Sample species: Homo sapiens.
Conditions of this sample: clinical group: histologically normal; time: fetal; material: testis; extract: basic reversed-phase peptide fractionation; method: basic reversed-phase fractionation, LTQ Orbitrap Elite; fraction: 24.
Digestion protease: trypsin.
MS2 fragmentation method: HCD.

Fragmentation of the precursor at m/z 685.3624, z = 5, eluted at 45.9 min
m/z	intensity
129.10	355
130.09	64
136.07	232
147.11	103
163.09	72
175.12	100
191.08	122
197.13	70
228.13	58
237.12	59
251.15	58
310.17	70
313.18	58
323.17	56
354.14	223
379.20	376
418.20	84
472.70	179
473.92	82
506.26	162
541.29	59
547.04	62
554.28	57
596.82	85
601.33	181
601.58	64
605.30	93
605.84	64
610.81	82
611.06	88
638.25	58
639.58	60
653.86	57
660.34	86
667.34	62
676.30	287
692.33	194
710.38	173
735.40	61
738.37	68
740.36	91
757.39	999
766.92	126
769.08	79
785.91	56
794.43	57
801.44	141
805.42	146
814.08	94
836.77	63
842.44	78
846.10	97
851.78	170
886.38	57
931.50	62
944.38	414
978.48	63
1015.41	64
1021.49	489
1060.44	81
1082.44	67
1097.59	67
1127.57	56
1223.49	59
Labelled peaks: 757.39 -> y6; 1021.49 -> b8; 379.20 -> y6 2+; 129.10 -> a1; 136.07 -> imm(Y); 692.33 -> b5; 851.78 -> b22 3+; 805.42 -> b6; 801.44 -> y21 3+; 175.12 -> y1; 814.08 -> b21 3+; 605.30 -> b4; 740.36 -> y6-NH3; 660.34 -> y5; 418.20 -> y3; 769.08 -> y20 3+; 738.37 -> b19 3+; 1097.59 -> y9; 605.84 -> y10 2+; 931.50 -> y16 2+; 667.34 -> b11 2+; 541.29 -> int PSKLD; 251.15 -> int LH; 313.18 -> int PSK; 228.13 -> int IN
Matches:
1. [+43.0058]-IRYESLTDPSKLDSGKELHINLIPNKQDR, probability 0.99
PTMs: carbamylation on the N-terminus; Share of listed intensity explained: 52%; Bonds covered: 15 of 28; Protein match: Heat shock protein HSP 90-alpha (HSP90AA1, P07900); Order taken from the database: I1-E4, T7-D8, S10-K11, L12-D13, S14-H19, N25-K26, Q27-D28